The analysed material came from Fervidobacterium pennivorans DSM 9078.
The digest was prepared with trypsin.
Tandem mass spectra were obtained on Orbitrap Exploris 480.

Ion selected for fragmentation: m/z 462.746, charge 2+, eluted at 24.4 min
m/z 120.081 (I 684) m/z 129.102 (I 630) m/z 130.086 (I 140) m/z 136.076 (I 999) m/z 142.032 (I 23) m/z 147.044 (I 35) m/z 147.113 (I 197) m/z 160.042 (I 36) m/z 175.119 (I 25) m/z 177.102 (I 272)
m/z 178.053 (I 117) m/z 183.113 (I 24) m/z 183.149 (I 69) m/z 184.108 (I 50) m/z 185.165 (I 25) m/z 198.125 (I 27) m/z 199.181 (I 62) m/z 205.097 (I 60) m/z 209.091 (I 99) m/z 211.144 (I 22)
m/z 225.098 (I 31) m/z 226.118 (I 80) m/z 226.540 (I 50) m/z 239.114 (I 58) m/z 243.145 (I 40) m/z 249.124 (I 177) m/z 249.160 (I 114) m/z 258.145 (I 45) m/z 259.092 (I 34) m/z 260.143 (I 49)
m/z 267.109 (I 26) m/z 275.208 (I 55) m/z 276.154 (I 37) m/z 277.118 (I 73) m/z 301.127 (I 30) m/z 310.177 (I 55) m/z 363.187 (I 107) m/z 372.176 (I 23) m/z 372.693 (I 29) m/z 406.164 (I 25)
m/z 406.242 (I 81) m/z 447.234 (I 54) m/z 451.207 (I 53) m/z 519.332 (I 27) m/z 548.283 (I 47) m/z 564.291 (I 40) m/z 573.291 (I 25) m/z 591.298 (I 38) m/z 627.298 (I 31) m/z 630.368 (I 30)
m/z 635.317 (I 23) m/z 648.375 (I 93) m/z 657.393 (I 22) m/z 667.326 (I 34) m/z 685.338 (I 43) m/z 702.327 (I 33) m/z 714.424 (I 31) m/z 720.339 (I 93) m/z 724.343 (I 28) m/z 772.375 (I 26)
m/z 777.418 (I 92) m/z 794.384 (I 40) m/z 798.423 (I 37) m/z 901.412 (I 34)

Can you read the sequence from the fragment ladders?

A neutral mass of 923.477 Da follows from the precursor at m/z 462.746 with charge 2+.

With water plus a proton (19.018) as the starting point, the y ladder from the C-terminus reads:
y1 147.113: +128.095 = K
y2 275.208: +128.095 = K
y4 519.332: +244.124 = a gap that could be F + P, or L/I + M
y5 648.375: +129.043 = E
y6 777.418: +129.043 = E
Remaining mass between the last y ion and MH+: 147.07 = F

Reading the b ions from the N-terminus, with a proton (1.007) as the start:
b2 277.118: +276.111 = a gap that could be E + F
b3 406.164: +129.046 = E

These steps get as far as FEE[gap 244.124]KK, leaving the gaps open.

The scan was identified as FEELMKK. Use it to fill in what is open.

- LM: calculated 244.125, observed 244.124
The peptide's calculated mass is 923.479 Da.

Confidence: strong, 85%
Not ruled out: FEEIMKK (very weak, 15%)
Identified fragments, assuming the first: {"imm. F": 120.081, "y1-H2O": 129.102, "y1-NH3": 130.086, "y1": 147.113, "a2": 249.124, "y2": 275.208, "b2": 277.118, "int. EEL": 372.176, "b3": 406.164, "y4": 519.332, "y5-H2O": 630.368, "y5": 648.375, "y6": 777.418}